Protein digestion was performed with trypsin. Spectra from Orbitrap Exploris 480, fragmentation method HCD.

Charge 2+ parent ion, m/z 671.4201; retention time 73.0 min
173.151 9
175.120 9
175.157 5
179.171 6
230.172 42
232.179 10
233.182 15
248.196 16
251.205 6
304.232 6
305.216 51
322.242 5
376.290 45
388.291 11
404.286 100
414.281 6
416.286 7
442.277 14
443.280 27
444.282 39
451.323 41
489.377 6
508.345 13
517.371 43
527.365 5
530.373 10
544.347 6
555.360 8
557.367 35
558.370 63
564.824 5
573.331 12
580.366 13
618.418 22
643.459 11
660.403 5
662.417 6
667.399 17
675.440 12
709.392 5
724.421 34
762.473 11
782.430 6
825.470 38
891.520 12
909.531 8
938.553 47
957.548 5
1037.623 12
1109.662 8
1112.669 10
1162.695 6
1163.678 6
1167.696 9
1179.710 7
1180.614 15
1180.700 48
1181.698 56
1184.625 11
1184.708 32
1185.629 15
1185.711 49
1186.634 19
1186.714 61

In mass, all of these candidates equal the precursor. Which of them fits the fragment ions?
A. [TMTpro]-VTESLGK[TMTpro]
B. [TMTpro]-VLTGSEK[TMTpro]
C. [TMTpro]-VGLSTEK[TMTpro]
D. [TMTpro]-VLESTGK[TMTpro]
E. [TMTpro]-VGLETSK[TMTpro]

Candidate B, [TMTpro]-VLTGSEK[TMTpro].

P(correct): 99%
What each peak is: 305.22 -> whole tag; 376.29 -> a1; 404.29 -> b1; 451.32 -> y1; 489.38 -> a2; 517.37 -> b2; 580.37 -> y2; 618.42 -> b3; 662.42 -> precursor-H2O++; 667.40 -> y3; 675.44 -> b4; 724.42 -> y4; 762.47 -> b5; 825.47 -> y5; 891.52 -> b6; 938.55 -> y6